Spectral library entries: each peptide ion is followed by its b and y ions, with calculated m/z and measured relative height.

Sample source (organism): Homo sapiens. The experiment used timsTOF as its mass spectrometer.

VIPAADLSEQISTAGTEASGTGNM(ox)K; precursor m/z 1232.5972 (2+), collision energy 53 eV
- 1224.647	1000 b12
- 710.314	870 y7
- 1068.463	857 y11
- 566.260	844 y5
- 567.314	844 b6
- 1139.500	753 y12
- 1011.441	740 y10
- 623.282	675 y6
- 910.393	675 y9
- 680.398	506 b7
- 767.430	506 b8
- 781.351	377 y8
- 452.287	351 b5

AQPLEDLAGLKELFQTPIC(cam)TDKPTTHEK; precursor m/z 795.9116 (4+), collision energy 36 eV
- 713.853	1000 y12++
- 828.406	469 y14++
- 764.377	464 y13++
- 763.417	364 b14++
- 901.941	282 y15++
- 514.262	278 y4
- 958.483	244 y16++
- 955.484	234 y8
- 838.430	172 b8
- 1216.563	124 y10
- 1426.699	105 y12

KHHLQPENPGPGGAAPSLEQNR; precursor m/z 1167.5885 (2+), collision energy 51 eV
- 403.220	1000 b3
- 1350.676	830 y14
- 1253.623	574 y13
- 870.458	520 b7
- 984.501	504 b8
- 644.363	326 b5
- 985.506	171 y9
- 417.220	155 y3

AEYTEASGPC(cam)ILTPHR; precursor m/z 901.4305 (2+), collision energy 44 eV
- 510.278	1000 y4
- 665.278	851 b6
- 465.198	788 b4
- 409.231	725 y3
- 1050.551	543 y9
- 1137.583	512 y10
- 736.446	394 y6
- 1337.663	394 y12
- 594.241	354 b5
- 809.331	346 b8
- 993.530	291 y8
- 1066.415	276 b10
- 623.362	260 y5
- 1179.499	181 b11
- 1208.620	142 y11
- 752.310	94 b7
- 896.477	71 y7

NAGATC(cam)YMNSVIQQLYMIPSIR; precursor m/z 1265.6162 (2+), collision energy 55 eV
- 472.288	1000 y4
- 738.288	623 b7
- 992.560	545 y8
- 1248.677	531 y10
- 585.372	524 y5
- 415.194	482 b5
- 1361.761	469 y11
- 983.371	448 b9
- 375.235	434 y3
- 1070.403	315 b10
- 879.476	224 y7
- 575.224	189 b6
- 1120.618	70 y9
- 1538.673	70 b14

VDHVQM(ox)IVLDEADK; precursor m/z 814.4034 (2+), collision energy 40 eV
- 451.230	1000 b4
- 577.246	1000 y5
- 462.219	963 y4
- 839.408	598 b7
- 690.330	524 y6
- 726.324	476 b6
- 902.483	342 y8
- 1276.645	293 y11
- 1049.518	281 y9

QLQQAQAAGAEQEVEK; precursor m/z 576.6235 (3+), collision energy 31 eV
- 889.426	1000 y8
- 498.267	672 b4
- 697.363	529 b6
- 445.217	506 y8++
- 569.304	460 b5
- 832.405	443 y7
- 960.463	419 y9
- 375.224	391 y3
- 370.208	351 b3
- 632.325	305 y5
- 504.266	253 y4
- 768.400	161 b7
- 761.368	149 y6
- 1031.500	144 y10

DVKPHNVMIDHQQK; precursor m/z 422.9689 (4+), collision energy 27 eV
- 450.224	1000 y7++
- 403.230	875 y3
- 768.400	633 y6
- 625.309	609 y10++
- 384.704	570 y6++
- 655.316	570 y5
- 328.162	562 y5++
- 540.289	562 y4
- 921.461	492 b8
- 346.180	477 b6++
- 577.309	453 b5
- 998.509	438 y8
- 691.352	344 b6
- 899.440	242 y7
- 1112.552	188 y9